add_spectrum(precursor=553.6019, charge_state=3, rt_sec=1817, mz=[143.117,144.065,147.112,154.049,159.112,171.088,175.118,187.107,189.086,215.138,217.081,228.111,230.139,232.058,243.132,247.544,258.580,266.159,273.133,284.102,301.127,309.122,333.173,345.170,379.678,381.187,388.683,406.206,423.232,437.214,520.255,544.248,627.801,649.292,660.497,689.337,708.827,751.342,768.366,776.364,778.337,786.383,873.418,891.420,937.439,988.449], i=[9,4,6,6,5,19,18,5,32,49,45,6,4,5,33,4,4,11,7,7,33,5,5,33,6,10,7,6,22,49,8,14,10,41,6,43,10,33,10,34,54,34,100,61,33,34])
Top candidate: LEYHKDPSHETFR [confident, 99%]
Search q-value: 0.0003; Observed mass: 1657.784 Da
Annotation: 175.12 -> y1, 423.23 -> y3, 689.34 -> y5, 345.17 -> y5 2+, 776.36 -> y6, 388.68 -> y6 2+, 873.42 -> y7, 437.21 -> y7 2+, 988.45 -> y8, 708.83 -> y11 2+, 243.13 -> b2, 786.38 -> b6, 406.21 -> y3-NH3, 379.68 -> y6-H2O 2+, 768.37 -> b6-H2O, 215.14 -> a2, 266.16 -> internal HK, 273.13 -> internal YH-CO, 301.13 -> internal YH, 381.19 -> internal HKD, 544.25 -> internal YHKD

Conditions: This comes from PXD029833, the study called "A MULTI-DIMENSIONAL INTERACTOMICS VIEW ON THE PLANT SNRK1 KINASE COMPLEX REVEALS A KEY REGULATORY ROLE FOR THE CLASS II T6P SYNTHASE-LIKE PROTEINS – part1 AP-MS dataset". Species of origin: Arabidopsis thaliana. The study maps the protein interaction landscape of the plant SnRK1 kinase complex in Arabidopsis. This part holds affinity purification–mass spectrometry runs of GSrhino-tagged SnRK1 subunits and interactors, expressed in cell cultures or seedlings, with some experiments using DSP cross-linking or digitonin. Proteins were digested with trypsin.